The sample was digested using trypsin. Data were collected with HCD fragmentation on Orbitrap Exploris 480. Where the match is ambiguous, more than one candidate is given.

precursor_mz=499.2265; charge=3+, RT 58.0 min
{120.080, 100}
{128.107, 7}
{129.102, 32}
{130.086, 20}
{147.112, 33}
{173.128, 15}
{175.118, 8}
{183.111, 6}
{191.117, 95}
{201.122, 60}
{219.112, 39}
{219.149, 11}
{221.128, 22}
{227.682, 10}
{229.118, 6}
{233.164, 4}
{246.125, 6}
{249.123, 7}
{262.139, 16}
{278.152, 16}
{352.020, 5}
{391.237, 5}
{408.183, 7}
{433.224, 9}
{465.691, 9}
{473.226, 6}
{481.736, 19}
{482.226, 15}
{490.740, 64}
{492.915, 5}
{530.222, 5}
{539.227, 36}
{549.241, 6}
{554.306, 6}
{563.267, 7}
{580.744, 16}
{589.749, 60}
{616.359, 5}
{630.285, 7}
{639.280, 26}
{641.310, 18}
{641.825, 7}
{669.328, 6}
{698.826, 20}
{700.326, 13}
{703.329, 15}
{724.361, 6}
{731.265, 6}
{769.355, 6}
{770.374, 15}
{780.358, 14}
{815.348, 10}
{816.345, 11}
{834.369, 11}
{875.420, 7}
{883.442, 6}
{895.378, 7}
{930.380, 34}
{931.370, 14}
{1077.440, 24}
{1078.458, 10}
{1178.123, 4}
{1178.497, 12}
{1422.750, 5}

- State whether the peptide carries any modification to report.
  The answer is no.

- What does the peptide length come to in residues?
  Its length is 13 residues.

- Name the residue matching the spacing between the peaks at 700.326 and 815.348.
  The observed gap, 115.022, agrees with the residue mass of aspartate (D), 115.027.

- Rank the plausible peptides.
  AFVTFDDHDSVDK (99%)

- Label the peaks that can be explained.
  120.080 [imm. F] | 129.102 [y1-H2O+] | 130.086 [y1-NH3+] | 147.112 [y1+] | 173.128 [int. VT-CO] | 183.111 [int. VT-H2O] | 191.117 [a2+] | 201.122 [int. VT] | 219.112 [b2+] | 221.128 [int. TF-CO] | 249.123 [int. TF] | 262.139 [y2+] | 408.183 [y7++] | 465.691 [y8++] | 530.222 [y9-H2O++] | 539.227 [y9++] | 563.267 [y5+] | 580.744 [y10-H2O++] | 589.749 [y10++] | 630.285 [y11-H2O++] | 639.280 [y11++] | 700.326 [y6+] | 815.348 [y7+] | 816.345 [y7+ M+1] | 930.380 [y8+] | 1077.440 [y9+] | 1178.497 [y10+]

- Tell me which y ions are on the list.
  y1, y2, y5, y6, y7, y8, y9, y10 and y11.